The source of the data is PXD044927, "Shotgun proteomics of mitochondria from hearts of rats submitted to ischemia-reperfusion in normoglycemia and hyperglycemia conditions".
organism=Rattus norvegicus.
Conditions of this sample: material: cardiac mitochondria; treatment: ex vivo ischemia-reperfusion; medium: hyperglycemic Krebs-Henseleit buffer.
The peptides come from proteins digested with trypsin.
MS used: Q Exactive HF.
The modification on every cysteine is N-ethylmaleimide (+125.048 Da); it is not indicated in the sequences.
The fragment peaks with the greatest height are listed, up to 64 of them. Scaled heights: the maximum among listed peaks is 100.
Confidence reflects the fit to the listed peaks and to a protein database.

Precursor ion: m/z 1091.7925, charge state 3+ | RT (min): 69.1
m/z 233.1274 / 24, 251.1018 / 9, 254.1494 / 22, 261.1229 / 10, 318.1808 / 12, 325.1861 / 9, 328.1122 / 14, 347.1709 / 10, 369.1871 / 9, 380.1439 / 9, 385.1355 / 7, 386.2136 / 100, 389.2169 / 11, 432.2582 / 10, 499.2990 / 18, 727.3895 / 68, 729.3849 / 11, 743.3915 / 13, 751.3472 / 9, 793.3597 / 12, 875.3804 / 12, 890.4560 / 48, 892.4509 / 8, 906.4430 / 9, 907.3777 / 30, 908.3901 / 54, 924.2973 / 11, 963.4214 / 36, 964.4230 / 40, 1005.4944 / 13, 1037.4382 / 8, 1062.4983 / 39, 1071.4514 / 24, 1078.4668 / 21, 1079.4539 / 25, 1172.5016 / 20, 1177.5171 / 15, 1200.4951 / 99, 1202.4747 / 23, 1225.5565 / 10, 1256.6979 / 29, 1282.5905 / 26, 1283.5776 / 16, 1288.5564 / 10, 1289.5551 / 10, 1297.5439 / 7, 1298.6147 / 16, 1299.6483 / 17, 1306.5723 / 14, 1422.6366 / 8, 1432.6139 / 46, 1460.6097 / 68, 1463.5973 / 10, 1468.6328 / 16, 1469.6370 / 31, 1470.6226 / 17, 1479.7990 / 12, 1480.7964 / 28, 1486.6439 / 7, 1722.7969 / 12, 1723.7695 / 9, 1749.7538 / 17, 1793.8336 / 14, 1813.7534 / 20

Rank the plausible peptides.
1. YNMRVEDYEPYPDDGM[Oxidation]GYGDYPMLPNR: 99%

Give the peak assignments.
y3+	386.2136
b9+	1200.4951
b11+	1460.6097
y6+	727.3895
b7+	908.3901
y7+	890.4560
a11+	1432.6139
y9+	1062.4983
y13-NH3+	1469.6370
y16++	907.3777
y11+	1282.5905
b8+	1071.4514
int. PY-CO	233.1274
y16+	1813.7534
a9+	1172.5016
y4+	499.2990
y16-CH4SO+	1749.7538
y13-H2O+	1468.6328
int. PDD	328.1122
y8+	1005.4944
b6+	793.3597
y16-CH4SO++	875.3804
int. PY	261.1229
y10+	1225.5565
int. LPN	325.1861
y3-NH3+	369.1871
y18++	1037.4382
y13-CH4SO+	1422.6366
b10+	1297.5439
y13+	1486.6439
int. PDDG	385.1355

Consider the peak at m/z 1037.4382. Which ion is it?
The ion y18++ gives the peak at m/z 1037.4382; it corresponds to the last 18 residues (PYPDDGMGYGDYPMLPNR), charge 2+.